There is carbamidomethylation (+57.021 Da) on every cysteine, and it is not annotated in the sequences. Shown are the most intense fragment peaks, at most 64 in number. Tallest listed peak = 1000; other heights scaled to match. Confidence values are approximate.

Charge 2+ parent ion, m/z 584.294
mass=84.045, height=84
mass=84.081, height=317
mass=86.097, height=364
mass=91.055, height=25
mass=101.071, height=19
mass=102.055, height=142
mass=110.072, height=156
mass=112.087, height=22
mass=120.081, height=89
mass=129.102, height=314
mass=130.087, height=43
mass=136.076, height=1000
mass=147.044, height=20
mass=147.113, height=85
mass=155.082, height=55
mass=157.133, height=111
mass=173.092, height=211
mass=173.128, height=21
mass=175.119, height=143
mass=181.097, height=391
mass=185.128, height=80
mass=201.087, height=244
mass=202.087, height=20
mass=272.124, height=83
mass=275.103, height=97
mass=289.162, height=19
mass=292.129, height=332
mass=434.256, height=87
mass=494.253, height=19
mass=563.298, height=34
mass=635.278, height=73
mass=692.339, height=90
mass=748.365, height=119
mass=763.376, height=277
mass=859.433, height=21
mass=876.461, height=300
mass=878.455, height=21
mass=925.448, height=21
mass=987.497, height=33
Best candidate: YQIAEEMRK (near certain)
PTMs: none
Elemental formula: C50H82N14O16S
Bond coverage: 6 of 8
Fragment assignments:
imm Y: 136.076
imm L/I: 86.097
b2: 292.129
imm K-17: 84.081
y1-18: 129.102
y7: 876.461
y6: 763.376
int AE: 201.087
int AE-28: 173.092
imm E: 102.055
int IA-28: 157.133
b2-17: 275.103
y5: 692.339
y3: 434.256
y1: 147.113
imm E-18: 84.045
int IA: 185.128
y1-17: 130.087
y4: 563.298
y8-17: 987.497
imm R-17: 112.087
y7-17: 859.433
y8-17(2+): 494.253
imm Q: 101.071

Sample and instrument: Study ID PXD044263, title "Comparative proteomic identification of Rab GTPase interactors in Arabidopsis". Derived from Arabidopsis thaliana. Digestion: trypsin. MS instrument: Q Exactive.